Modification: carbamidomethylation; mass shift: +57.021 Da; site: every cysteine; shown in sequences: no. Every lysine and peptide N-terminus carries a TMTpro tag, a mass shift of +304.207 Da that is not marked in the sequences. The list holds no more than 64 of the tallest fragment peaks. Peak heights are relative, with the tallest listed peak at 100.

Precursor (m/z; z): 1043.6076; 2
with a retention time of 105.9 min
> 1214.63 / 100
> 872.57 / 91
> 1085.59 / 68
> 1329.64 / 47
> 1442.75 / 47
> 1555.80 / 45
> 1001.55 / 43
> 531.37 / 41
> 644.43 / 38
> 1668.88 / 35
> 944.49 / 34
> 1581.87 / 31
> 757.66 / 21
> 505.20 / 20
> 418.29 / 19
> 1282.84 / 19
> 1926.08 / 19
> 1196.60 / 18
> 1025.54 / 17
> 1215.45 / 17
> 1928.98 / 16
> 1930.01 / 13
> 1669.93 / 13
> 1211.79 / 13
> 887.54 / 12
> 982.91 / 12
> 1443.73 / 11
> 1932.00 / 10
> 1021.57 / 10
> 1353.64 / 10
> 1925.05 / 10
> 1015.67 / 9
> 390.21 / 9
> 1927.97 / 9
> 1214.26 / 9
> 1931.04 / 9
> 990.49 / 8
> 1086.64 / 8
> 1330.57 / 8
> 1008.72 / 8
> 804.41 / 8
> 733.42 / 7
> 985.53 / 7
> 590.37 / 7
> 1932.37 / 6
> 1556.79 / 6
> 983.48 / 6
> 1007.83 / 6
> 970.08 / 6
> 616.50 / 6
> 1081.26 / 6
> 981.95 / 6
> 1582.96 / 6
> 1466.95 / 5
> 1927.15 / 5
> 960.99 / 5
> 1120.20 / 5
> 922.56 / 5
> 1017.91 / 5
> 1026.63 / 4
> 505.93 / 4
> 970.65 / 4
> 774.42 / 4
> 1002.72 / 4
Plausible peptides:
1) LLLLDEPLAALDQTTR: firm, 99%
Calculated mass: 2085.2006 Da
Precursor mass error: +0.0 ppm
Intensity explained: 73%
Observed mass: 2085.201 Da
Fragment annotation:
505.20	y4
733.42	y6
804.41	y7
1085.59	y10
1214.63	y11
1329.64	y12
1442.75	y13
1555.80	y14
1668.88	y15
418.29	b1
531.37	b2
644.43	b3
757.66	b4
872.57	b5
1001.55	b6
1211.79	b8
1282.84	b9
1466.95	b11
1581.87	b12
970.65	y9-18
1196.60	y11-18
983.48	b6-18
390.21	a1
616.50	a3
1002.72	b6 M+1
1086.64	y10 M+1
1215.45	y11 M+1
1330.57	y12 M+1
1443.73	y13 M+1
1556.79	y14 M+1
1582.96	b12 M+1
1669.93	y15 M+1

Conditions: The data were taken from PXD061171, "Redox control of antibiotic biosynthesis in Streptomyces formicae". Taxonomy: Streptomyces formicae. Conditions of this sample: material: whole-cell biomass; medium: SFM agar; time: 5 days growth. Proteins were cut into peptides with trypsin. Mass spectrometer: Orbitrap Eclipse. Fragmentation method: CID. Expect fragment mass errors of up to 0.5 m/z.